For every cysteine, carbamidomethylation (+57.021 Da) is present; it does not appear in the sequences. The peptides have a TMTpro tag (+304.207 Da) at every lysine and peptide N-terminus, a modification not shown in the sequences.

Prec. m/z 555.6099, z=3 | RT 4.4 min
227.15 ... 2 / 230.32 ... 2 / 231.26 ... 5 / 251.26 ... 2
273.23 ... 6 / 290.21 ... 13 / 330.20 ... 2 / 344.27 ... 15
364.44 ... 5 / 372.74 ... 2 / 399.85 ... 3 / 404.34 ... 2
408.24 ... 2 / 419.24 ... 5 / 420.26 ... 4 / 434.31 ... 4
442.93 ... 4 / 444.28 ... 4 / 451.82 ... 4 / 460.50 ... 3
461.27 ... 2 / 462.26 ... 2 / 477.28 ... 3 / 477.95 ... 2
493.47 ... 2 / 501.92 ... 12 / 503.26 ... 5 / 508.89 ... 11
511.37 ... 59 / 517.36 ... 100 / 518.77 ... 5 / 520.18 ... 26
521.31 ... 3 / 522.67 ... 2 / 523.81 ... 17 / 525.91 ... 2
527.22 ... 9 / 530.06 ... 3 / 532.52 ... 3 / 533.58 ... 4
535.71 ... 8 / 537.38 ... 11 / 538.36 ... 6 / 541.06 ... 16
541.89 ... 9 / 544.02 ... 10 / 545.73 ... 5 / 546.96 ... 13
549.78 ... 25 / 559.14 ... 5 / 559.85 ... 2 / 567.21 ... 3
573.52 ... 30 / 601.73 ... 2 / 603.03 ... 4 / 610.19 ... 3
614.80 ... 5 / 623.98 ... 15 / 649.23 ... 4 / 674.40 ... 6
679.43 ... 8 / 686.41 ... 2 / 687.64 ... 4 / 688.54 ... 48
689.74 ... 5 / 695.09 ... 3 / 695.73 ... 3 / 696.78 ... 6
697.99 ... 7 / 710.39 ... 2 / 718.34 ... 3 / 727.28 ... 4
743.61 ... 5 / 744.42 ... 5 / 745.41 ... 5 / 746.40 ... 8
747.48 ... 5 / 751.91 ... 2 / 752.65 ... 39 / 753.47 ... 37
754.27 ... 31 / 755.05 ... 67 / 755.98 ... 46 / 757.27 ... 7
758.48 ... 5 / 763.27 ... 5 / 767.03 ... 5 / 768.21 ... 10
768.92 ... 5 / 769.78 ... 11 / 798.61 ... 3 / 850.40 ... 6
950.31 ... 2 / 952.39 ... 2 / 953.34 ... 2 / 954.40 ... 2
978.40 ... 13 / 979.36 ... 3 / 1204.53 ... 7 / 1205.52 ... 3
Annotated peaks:
- y2, 290.21
- y3, 419.24
- y4, 520.18
- y5, 649.23
- y6, 763.27
- y7, 850.40
- y9, 978.40
- y11, 1204.53
- b3 2+, 344.27
- b7 2+, 508.89
- b8 2+, 573.52
- b9 2+, 623.98
- b10 2+, 688.54
- b11 3+, 511.37
- b10-H2O 2+, 679.43
- prec-H2O 3+, 549.78
- y4 M+1, 521.31
- y9 M+1, 979.36
- y11 M+1, 1205.52
Best hit: RPEGASNETERD
Confidence: high
Also possible: n/a
Chemical formula: C60[13C]7H110N20[15N]2O27
Theoretical neutral mass: 1663.8086 Da
Mass error: -0.5 ppm
Share of listed intensity explained: 30%
Cleavages seen: 9 of 11
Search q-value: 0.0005
Protein match: Peroxisomal membrane protein PEX14 (Pex14, Q9R0A0)
Residues: 365-376
Species: Mus musculus
Order taken from the database: P2-E3, G4-A5

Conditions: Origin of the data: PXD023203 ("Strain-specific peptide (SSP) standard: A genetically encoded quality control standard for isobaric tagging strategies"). The sample was sourced from Mus musculus. Sample details: material: liver; mixed channels: liver from 8 mouse strains (129S1/SvImJ, A/J, C57BL/6J, CAST/EiJ, NOD/ShiLtJ, NZO/HlLtJ, PWK/PhJ, WSB/EiJ). Digestion protease: trypsin. The spectra come from Orbitrap Eclipse, and fragmentation was by CID. Fragment masses are of low resolution, good to about 0.5 m/z.